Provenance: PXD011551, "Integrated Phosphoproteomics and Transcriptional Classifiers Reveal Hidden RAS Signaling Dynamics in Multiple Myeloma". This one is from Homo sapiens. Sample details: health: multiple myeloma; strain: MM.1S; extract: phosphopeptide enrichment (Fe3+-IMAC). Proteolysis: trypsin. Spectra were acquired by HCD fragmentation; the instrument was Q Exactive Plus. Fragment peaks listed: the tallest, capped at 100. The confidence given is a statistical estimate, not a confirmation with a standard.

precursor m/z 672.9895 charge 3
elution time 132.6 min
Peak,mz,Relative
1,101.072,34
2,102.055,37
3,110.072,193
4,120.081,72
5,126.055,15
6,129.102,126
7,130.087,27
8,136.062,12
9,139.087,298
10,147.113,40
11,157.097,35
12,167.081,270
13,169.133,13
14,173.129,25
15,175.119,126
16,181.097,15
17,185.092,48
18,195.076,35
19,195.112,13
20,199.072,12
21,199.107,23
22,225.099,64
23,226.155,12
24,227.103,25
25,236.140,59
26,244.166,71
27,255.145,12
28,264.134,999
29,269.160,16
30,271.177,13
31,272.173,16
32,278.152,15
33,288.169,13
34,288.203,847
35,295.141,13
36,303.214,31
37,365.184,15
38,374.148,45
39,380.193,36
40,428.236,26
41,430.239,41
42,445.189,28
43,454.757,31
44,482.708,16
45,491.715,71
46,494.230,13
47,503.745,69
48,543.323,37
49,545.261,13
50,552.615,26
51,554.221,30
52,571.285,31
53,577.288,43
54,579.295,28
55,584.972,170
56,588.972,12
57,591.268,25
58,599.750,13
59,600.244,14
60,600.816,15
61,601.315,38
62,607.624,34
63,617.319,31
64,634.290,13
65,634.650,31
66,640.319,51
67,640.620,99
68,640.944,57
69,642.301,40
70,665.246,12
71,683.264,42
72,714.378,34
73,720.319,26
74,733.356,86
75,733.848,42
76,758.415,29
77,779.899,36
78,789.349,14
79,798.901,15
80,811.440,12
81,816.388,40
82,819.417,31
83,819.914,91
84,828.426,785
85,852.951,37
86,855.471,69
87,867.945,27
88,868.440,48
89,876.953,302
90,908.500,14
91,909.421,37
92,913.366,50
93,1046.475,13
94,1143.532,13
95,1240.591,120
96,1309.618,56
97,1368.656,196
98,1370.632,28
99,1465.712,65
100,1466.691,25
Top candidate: S(+79.97)PPPMNLGMNNRKPDLR (90%)
PTMs: phosphorylation on S1; Elemental formula: C81H138N27O27PS2; Backbone bonds with an ion: 8 of 16; From protein: Myocyte-specific enhancer factor 2C (MEF2C, Q06413); Residues whose order the peaks leave open: N6-L7, G8-D15
Fragment annotation:
m/z 167.081: b2-98
m/z 175.119: y1
m/z 195.112: internal PP
m/z 226.155: internal KP
m/z 264.134: b3-98
m/z 271.177: y2-17
m/z 288.203: y2
m/z 584.972: y15^3
m/z 600.816: y10^2
m/z 617.319: y16^3
m/z 714.378: y12^2
m/z 779.899: y13^2
m/z 816.388: b15-98^2
m/z 819.417: y14-18^2
m/z 819.914: y14-17^2
m/z 828.426: y14^2
m/z 867.945: y15-18^2
m/z 868.440: y15-17^2
m/z 876.953: y15^2